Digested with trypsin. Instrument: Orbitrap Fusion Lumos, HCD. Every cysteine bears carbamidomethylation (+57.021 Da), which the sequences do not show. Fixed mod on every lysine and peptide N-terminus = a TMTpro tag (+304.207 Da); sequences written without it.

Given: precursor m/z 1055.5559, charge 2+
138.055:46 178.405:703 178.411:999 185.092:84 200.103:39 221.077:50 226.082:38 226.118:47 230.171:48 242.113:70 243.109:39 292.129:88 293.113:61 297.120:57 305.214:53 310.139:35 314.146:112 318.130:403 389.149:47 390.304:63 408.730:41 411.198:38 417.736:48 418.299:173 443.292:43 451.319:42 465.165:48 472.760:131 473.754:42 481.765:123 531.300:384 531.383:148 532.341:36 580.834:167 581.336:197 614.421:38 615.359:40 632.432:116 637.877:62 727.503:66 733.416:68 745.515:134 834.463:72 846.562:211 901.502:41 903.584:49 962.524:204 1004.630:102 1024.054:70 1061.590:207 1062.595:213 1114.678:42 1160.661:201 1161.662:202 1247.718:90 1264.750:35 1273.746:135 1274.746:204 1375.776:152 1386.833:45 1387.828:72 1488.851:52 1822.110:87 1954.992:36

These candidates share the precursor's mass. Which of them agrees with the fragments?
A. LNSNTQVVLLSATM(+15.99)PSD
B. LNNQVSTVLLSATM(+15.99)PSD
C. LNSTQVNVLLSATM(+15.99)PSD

A = LNSNTQVVLLSATM(+15.99)PSD. The matched b and y ions number 12 for A, 9 for B and 9 for C.

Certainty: 99%
Labelled peaks:
221.077	y2
305.214	whole tag
318.130	y3
390.304	a1
418.299	b1
465.165	y4
532.341	b2
733.416	b4
834.463	b5
962.524	b6
1061.590	b7
1062.595	b7 13C
1160.661	b8
1161.662	b8 13C
1273.746	b9
1274.746	b9 13C
1386.833	b10
1387.828	b10 13C